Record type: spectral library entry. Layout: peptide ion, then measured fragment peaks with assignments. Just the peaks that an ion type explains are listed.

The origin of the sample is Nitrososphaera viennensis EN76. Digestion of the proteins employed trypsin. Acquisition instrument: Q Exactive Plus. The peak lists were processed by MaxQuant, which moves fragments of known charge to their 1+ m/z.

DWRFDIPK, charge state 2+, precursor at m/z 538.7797
[84.081, 36.6] [immonium K-NH3];[86.097, 34.4] [immonium L/I];[129.102, 29.7] [y1-H2O];[130.085, 3.3] [y1-NH3];[147.113, 20.8] [y1];[226.155, 20.0] [y2-H2O];[244.165, 100.0] [y2];[357.249, 5.7] [y3];
[458.213, 3.6] [b3];[605.283, 30.9] [b4];[720.309, 92.1] [b5];[833.389, 42.5] [b6]
ID confidence: 0.99

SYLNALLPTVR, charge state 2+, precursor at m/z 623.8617
[86.097, 44.6] [immonium L/I];[87.056, 1.4] [immonium N];[136.076, 14.6] [immonium Y];[158.093, 3.7] [y1-NH3];[175.119, 14.4] [y1];[183.113, 3.4] [internal TV-H2O];[186.087, 3.0] [internal NA];[200.139, 2.0] [internal LN-CO];
[201.124, 1.4] [internal TV];[223.108, 100.0] [a2];[228.134, 12.6] [internal LN];[251.103, 74.8] [b2];[299.171, 15.9] [internal LNA];[346.177, 2.4] [b3-H2O];[364.187, 5.8] [b3];[412.253, 2.5] [internal LNAL];
[455.260, 5.2] [y4-NH3];[472.286, 64.1] [y4];[478.224, 1.7] [b4];[531.257, 2.5] [b5-H2O];[532.238, 3.1] [b5-NH3];[549.266, 7.8] [b5];[585.372, 51.1] [y5];[698.457, 49.8] [y6];
[769.491, 33.4] [y7];[866.510, 7.6] [y8-NH3];[883.533, 62.0] [y8];[979.585, 1.9] [y9-NH3];[996.618, 22.1] [y9]
ID confidence: 0.99